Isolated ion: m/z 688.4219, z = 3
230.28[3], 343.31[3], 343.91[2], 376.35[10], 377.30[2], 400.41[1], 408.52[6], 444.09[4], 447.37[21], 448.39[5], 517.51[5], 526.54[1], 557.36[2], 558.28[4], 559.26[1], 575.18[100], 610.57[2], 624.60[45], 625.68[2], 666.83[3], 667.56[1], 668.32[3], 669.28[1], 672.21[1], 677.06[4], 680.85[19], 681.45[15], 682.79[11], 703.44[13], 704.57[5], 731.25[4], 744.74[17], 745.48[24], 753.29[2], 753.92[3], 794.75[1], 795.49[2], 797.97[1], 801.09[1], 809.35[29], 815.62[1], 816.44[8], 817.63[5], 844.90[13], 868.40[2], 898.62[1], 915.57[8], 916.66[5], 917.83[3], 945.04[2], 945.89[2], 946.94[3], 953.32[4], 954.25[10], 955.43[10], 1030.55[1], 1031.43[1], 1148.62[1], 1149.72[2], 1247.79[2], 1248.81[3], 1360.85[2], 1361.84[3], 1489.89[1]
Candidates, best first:
1. [TMT6plex]-VK[TMT6plex]EAFDVLQQAK[TMT6plex], probability 0.99
Mods: a TMT 6/10/11-plex tag on the N-terminus, a TMT 6/10/11-plex tag on K2 and a TMT 6/10/11-plex tag on K12
Calculated monoisotopic mass: 2062.2395 Da
Precursor mass error: +2.1 ppm
Matched intensity: 68%
Bond coverage: 9 of 11
Taxon: Paratrimastix pyriformis
Measured neutral mass: 2062.244 Da
Fragment ions: 376.35 (y1) | 377.30 (y1 isotope) | 444.09 (b4++) | 447.37 (y2) | 448.39 (y2 isotope) | 517.51 (b5++) | 557.36 (y3-H2O) | 558.28 (y3-NH3) | 559.26 (y3-NH3 isotope) | 575.18 (y3 or b6++) | 624.60 (b7++) | 682.79 (prec-H2O+++) | 703.44 (y4) | 704.57 (y4 isotope) | 744.74 (b9++) | 809.35 (b10++) | 816.44 (y5) | 817.63 (y5 isotope) | 844.90 (b11++) | 915.57 (y6) | 916.66 (y6 isotope) | 1247.79 (b7) | 1248.81 (y9) | 1360.85 (b8)

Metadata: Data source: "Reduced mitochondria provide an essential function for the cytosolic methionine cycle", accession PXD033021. Taxon: Paratrimastix pyriformis. The sample: material: cells; tmt channels: differential centrifugation subcellular fractions (LOPIT). Peptides were generated by digestion with trypsin. Fragmentation by CID; spectra measured on Orbitrap Fusion. Fragment masses are of low resolution, good to about 0.5 m/z.